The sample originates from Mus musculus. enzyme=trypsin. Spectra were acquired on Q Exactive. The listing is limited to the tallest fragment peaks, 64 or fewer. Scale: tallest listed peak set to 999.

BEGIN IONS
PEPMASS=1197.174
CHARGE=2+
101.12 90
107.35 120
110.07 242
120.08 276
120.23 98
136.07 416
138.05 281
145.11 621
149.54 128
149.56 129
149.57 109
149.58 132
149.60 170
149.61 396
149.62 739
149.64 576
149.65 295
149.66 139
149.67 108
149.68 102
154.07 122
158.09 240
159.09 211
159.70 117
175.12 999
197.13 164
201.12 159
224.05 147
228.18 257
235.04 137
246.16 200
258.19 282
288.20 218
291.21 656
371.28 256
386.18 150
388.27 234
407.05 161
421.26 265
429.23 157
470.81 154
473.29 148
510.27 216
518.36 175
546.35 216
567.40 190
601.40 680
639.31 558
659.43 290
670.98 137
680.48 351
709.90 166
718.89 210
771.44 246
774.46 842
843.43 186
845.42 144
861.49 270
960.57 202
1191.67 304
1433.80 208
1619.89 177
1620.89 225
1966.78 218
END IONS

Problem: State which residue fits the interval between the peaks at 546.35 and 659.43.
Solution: With a residue mass of 113.08, leucine or isoleucine (L/I) matches the gap of 113.08.

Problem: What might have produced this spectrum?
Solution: [iTRAQ4plex]-EK[iTRAQ4plex]LDSVIEFSIQDSLLIR
ID confidence: near certain
Also possible: none

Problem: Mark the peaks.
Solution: y1 +R 175.12, y2 +I 288.20, y5 +SLL 601.40, y10 1191.67, y12 +IE 1433.80, y14 +SV 1619.89, b2 +[iTRAQ4plex]-EK[iTRAQ4plex] 546.35, b3 +L 659.43, b4 +D 774.46, b5 +S 861.49, b6 +V 960.57, y1-NH3 158.09, b10-H2O 2+ 709.90, a1 246.16, a2 518.36, internal SVIE 429.23, F immonium 120.08, intact tag 145.11, y14 isotope 1620.89

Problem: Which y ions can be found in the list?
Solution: y1, y2, y5, y10, y12 and y14.

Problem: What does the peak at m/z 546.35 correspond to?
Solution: Ion b2 is the peak at m/z 546.35: the first 2 residues (EK), charge 1+.

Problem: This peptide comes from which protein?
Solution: Adenylate kinase 2, mitochondrial (Ak2, Q9WTP6), residues 120 to 137.